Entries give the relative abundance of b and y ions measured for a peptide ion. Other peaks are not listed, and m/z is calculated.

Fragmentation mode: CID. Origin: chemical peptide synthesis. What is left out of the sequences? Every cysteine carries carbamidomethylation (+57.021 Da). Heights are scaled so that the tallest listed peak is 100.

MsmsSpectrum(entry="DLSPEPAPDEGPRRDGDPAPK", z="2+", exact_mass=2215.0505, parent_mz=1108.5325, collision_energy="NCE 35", msms=[(412.255,14,"y4+"),(413.203,4,"b4+"),(584.304,4,"y6+"),(639.298,2,"b6+"),(647.829,4,"y12++"),(710.336,2,"b7+"),(759.371,2,"b14++"),(789.387,2,"y15++"),(807.388,2,"b8+"),(816.884,5,"b15++"),(837.913,13,"y16++"),(845.395,31,"b16++"),(902.908,100,"b17++"),(922.415,7,"b9+"),(951.435,2,"b18++"),(986.953,7,"b19++"),(994.477,3,"y19++"),(1035.480,4,"b20++"),(1051.458,40,"b10+"),(1165.607,3,"y11+"),(1294.650,9,"y12+"),(1517.734,1,"b14+"),(1632.761,4,"b15+"),(1689.783,3,"b16+"),(1804.810,10,"b17+")])

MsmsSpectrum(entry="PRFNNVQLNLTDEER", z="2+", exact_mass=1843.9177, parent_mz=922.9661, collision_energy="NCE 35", msms=[(304.162,19,"y2+"),(401.230,2,"b3+"),(433.204,39,"y3+"),(485.267,1,"b8++"),(515.273,3,"b4+"),(542.288,2,"b9++"),(548.231,5,"y4+"),(598.830,2,"b10++"),(629.315,6,"b5+"),(649.279,7,"y5+"),(706.868,2,"b12++"),(722.855,1,"y12++"),(728.384,10,"b6+"),(762.363,10,"y6+"),(771.389,3,"b13++"),(796.389,2,"y13++"),(835.910,1,"b14++"),(856.442,13,"b7+"),(874.440,4,"y14++"),(876.406,13,"y7+"),(969.526,8,"b8+"),(989.490,11,"y8+"),(1083.569,11,"b9+"),(1117.548,15,"y9+"),(1196.653,11,"b10+"),(1216.617,9,"y10+"),(1297.701,5,"b11+"),(1330.660,4,"y11+"),(1412.728,100,"b12+"),(1444.703,8,"y12+"),(1541.771,40,"b13+"),(1591.771,19,"y13+"),(1670.813,27,"b14+")])

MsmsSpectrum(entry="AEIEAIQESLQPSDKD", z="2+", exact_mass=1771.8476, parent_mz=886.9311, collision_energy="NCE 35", msms=[(377.167,2,"y3+"),(443.214,2,"b4+"),(464.199,2,"y4+"),(514.251,5,"b5+"),(561.251,100,"y5+"),(627.335,8,"b6+"),(689.310,9,"y6+"),(755.393,10,"b7+"),(786.891,1,"y14++"),(802.394,8,"y7+"),(820.412,14,"b15++"),(851.413,2,"y15++"),(971.468,7,"b9+"),(1018.469,9,"y9+"),(1084.552,18,"b10+"),(1146.527,12,"y10+"),(1212.611,83,"b11+"),(1259.611,6,"y11+"),(1309.663,1,"b12+"),(1330.649,4,"y12+"),(1459.691,1,"y13+"),(1511.722,3,"b14+")])

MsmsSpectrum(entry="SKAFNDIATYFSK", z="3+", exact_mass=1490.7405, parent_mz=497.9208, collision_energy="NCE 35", msms=[(216.134,7,"b2+"),(234.145,2,"y2+"),(272.642,1,"y4++"),(287.171,2,"b3+"),(323.166,8,"y5++"),(332.158,10,"b6++"),(358.684,18,"y6++"),(381.213,6,"y3+"),(388.701,60,"b7++"),(415.226,15,"y7++"),(424.219,16,"b8++"),(434.240,3,"b4+"),(472.740,36,"y8++"),(474.743,8,"b9++"),(544.277,13,"y4+"),(548.283,3,"b5+"),(556.275,3,"b10++"),(603.295,1,"y10++"),(629.809,5,"b11++"),(638.814,1,"y11++"),(645.324,30,"y5+"),(663.310,56,"b6+"),(673.325,3,"b12++"),(702.862,1,"y12++"),(716.361,100,"y6+"),(776.394,17,"b7+"),(829.445,2,"y7+"),(847.431,4,"b8+")])

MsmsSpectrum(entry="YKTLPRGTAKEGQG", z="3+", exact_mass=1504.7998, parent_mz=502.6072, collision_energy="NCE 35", msms=[(292.166,12,"b2+"),(393.213,1,"b3+"),(494.782,1,"b9++"),(557.304,12,"y11++"),(558.830,1,"b10++"),(607.828,100,"y12++"),(671.875,5,"y13++")])

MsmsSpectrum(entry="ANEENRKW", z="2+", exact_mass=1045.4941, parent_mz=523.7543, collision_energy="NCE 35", msms=[(205.097,86,"y1+"),(315.130,43,"b3+"),(333.192,29,"y2+"),(357.662,14,"b6++"),(421.709,100,"b7++"),(431.214,29,"y6++"),(488.236,29,"y7++"),(714.317,71,"b6+"),(732.379,57,"y5+"),(842.411,100,"b7+")])

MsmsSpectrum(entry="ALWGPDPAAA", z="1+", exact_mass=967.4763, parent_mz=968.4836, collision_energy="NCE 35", msms=[(329.182,13,"y4+"),(371.208,1,"b3+"),(428.229,8,"b4+"),(541.262,16,"y6+"),(598.283,66,"y7+"),(640.309,19,"b6+"),(737.362,3,"b7+"),(784.362,87,"y8+"),(808.399,59,"b8+"),(879.436,100,"b9+"),(897.446,3,"y9+")])

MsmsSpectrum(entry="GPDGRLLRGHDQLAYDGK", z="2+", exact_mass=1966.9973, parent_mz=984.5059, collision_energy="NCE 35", msms=[(587.807,7,"b11++"),(666.346,1,"y6+"),(743.394,2,"y13++"),(794.404,9,"y7+"),(825.429,4,"b15++"),(849.955,28,"y15++"),(865.500,3,"b8+"),(882.942,100,"b16++"),(907.469,5,"y16++"),(909.431,1,"y8+"),(911.453,12,"b17++"),(922.522,1,"b9+"),(955.995,2,"y17++"),(1059.581,2,"b10+"),(1103.512,2,"y10+"),(1174.608,11,"b11+")])

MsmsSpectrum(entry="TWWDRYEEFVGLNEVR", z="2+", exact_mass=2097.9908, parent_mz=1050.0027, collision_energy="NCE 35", msms=[(517.273,2,"y4+"),(630.357,2,"y5+"),(687.378,13,"y6+"),(745.342,6,"b5+"),(755.886,100,"y12++"),(786.447,7,"y7+"),(813.400,3,"y13++"),(906.439,5,"y14++"),(908.405,2,"b6+"),(913.413,1,"b14++"),(933.515,30,"y8+"),(999.479,4,"y15++"),(1037.448,14,"b7+"),(1062.558,20,"y9+"),(1166.490,19,"b8+"),(1191.600,9,"y10+"),(1313.559,6,"b9+"),(1354.664,18,"y11+"),(1412.627,11,"b10+"),(1469.648,4,"b11+"),(1582.733,5,"b12+"),(1696.775,3,"b13+"),(1825.818,16,"b14+"),(1924.886,5,"b15+")])

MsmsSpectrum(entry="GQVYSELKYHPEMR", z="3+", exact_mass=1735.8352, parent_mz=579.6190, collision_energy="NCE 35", msms=[(186.087,11,"b2+"),(266.631,2,"y4++"),(285.156,8,"b3+"),(306.159,7,"y2+"),(416.692,1,"y6++"),(435.202,1,"y3+"),(448.219,4,"b4+"),(480.740,5,"y7++"),(532.255,15,"y4+"),(534.772,3,"b9++"),(535.251,3,"b5+"),(537.282,9,"y8++"),(601.803,3,"y9++"),(603.301,13,"b10++"),(645.319,35,"y10++"),(664.294,2,"b6+"),(669.314,5,"y5+"),(716.349,12,"b12++"),(726.851,100,"y11++"),(776.385,97,"y12++"),(777.378,14,"b7+"),(781.869,3,"b13++"),(832.377,5,"y6+"),(840.414,1,"y13++"),(960.472,2,"y7+")])

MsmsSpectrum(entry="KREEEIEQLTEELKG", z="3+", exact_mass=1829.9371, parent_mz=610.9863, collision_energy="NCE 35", msms=[(204.134,7,"y2+"),(285.203,1,"b2+"),(317.218,14,"y3+"),(336.669,2,"b5++"),(338.679,2,"y6++"),(393.211,10,"b6++"),(395.221,1,"y7++"),(414.246,2,"b3+"),(446.261,7,"y4+"),(457.733,14,"b7++"),(459.251,4,"y8++"),(521.762,29,"b8++"),(523.772,2,"y9++"),(543.289,3,"b4+"),(575.304,18,"y5+"),(578.304,27,"b9++"),(580.314,7,"y10++"),(628.828,12,"b10++"),(672.331,9,"b5+"),(676.351,56,"y6+"),(693.349,14,"b11++"),(757.870,66,"b12++"),(773.878,1,"y13++"),(785.415,13,"b6+"),(789.435,28,"y7+"),(814.412,100,"b13++"),(851.928,1,"y14++"),(878.460,1,"b14++"),(914.458,12,"b7+"),(917.494,15,"y8+"),(1042.516,4,"b8+"),(1046.536,6,"y9+"),(1155.600,2,"b9+")])

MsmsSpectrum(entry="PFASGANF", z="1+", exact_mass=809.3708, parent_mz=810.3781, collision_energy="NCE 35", msms=[(245.128,9,"b2+"),(280.129,10,"y2+"),(316.166,20,"b3+"),(351.166,2,"y3+"),(403.198,22,"b4+"),(408.188,3,"y4+"),(460.219,26,"b5+"),(495.220,36,"y5+"),(531.256,100,"b6+"),(566.257,40,"y6+"),(645.299,75,"b7+"),(713.325,8,"y7+")])

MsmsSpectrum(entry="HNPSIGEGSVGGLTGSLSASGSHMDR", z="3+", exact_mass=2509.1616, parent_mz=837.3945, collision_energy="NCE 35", msms=[(252.109,5,"b2+"),(395.169,1,"y7++"),(421.186,1,"y3+"),(474.204,2,"y9++"),(530.746,2,"y10++"),(546.757,1,"b12++"),(549.278,2,"b5+"),(558.245,2,"y4+"),(602.772,3,"y12++"),(606.299,1,"b6+"),(645.277,4,"y5+"),(653.296,6,"y13++"),(682.334,2,"b15++"),(702.299,6,"y6+"),(725.850,2,"b16++"),(735.342,3,"b7+"),(738.349,2,"y15++"),(766.860,3,"y16++"),(782.392,2,"b17++"),(789.331,11,"y7+"),(792.363,4,"b8+"),(816.394,3,"y17++"),(825.908,4,"b18++"),(860.368,7,"y8+"),(861.426,5,"b19++"),(879.396,2,"b9+"),(888.421,5,"y19++"),(904.942,1,"b20++"),(947.400,15,"y9+"),(952.942,1,"y20++"),(978.464,4,"b10+"),(981.453,12,"y21++"),(1035.485,2,"b11+"),(1037.995,2,"y22++"),(1045.499,2,"b23++"),(1060.484,4,"y10+"),(1081.511,3,"y23++"),(1092.507,3,"b12+"),(1111.019,2,"b24++"),(1130.037,100,"y24++"),(1147.516,3,"y11+"),(1168.532,6,"b25++"),(1187.059,9,"y25++"),(1204.537,6,"y12+"),(1205.591,7,"b13+"),(1305.585,4,"y13+"),(1306.639,4,"b14+"),(1532.712,1,"y16+")])